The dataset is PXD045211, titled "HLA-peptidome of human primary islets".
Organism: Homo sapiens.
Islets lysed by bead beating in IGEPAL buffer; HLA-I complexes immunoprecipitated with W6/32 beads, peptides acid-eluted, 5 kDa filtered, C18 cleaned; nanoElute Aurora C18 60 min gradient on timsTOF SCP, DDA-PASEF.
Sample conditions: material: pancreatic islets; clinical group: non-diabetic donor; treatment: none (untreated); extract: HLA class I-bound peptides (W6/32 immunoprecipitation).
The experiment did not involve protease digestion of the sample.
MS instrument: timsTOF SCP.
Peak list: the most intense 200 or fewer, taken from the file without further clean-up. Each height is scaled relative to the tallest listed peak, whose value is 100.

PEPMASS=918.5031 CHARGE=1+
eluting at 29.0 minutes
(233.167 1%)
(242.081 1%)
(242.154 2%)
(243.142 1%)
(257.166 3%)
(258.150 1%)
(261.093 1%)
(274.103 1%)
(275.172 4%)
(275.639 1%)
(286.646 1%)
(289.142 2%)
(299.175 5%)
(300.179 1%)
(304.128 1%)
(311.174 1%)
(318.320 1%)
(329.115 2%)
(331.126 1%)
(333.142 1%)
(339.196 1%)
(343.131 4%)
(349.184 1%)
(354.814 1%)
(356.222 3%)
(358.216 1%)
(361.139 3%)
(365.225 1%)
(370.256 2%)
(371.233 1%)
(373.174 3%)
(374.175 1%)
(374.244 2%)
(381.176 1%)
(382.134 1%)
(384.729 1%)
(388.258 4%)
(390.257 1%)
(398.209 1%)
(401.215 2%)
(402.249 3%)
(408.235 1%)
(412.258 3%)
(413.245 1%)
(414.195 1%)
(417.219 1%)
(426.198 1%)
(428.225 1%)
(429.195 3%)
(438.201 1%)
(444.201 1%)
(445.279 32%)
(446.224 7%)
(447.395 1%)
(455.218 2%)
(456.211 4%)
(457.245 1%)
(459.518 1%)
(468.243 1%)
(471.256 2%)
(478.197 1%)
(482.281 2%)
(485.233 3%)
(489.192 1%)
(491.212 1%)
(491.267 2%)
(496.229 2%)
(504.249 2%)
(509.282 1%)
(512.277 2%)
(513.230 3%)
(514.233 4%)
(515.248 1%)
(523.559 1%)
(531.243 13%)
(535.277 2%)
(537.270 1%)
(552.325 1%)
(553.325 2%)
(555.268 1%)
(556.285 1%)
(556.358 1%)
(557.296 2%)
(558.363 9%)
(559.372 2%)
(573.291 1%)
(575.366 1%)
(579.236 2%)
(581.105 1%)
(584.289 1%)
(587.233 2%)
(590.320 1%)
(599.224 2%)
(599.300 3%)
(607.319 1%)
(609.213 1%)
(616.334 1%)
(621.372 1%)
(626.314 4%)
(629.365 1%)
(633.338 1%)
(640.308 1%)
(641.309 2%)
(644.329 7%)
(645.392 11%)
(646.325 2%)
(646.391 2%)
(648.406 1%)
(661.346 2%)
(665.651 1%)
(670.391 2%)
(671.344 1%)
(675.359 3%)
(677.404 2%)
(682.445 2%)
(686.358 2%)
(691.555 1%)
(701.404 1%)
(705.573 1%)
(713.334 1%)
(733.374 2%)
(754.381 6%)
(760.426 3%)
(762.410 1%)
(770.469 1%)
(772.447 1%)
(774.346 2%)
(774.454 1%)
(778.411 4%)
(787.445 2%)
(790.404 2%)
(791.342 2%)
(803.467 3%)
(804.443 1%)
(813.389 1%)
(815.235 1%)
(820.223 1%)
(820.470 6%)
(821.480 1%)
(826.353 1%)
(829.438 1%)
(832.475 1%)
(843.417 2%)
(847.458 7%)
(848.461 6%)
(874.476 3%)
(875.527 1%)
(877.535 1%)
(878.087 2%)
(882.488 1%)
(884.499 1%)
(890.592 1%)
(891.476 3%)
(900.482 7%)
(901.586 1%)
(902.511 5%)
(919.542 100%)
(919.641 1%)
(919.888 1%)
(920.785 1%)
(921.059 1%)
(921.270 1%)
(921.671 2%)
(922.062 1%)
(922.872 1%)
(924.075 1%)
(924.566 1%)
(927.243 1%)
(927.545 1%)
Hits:
#1 ASDSIGLQK | 99%
Molecular formula: C38H67N11O15
Cleavages seen: 7 of 8
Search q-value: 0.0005
Taxon: Homo sapiens
Measured neutral mass: 917.496 Da
Residues the ladder does not order: Q8-K9
What each peak is: 242.154 = int. LQ, 257.166 = y2-H2O, 258.150 = int. SIG, 274.103 = b3, 275.172 = y2, 299.175 = int. GLQ, 300.179 = int. GLQ isotope, 333.142 = a4, 343.131 = b4-H2O, 361.139 = b4, 371.233 = int. SIGL, 373.174 = int. DSIG, 374.175 = int. DSIG isotope, 388.258 = y3, 412.258 = int. IGLQ, 445.279 = y4, 456.211 = b5-H2O, 513.230 = b6-H2O, 531.243 = b6, 558.363 = y5, 559.372 = y5 isotope, 616.334 = a7, 626.314 = b7-H2O, 644.329 = b7, 645.392 = y6, 646.391 = y6 isotope, 754.381 = b8-H2O, 760.426 = y7, 829.438 = y8-H2O, 847.458 = y8, 848.461 = y8 isotope, 900.482 = p-H2O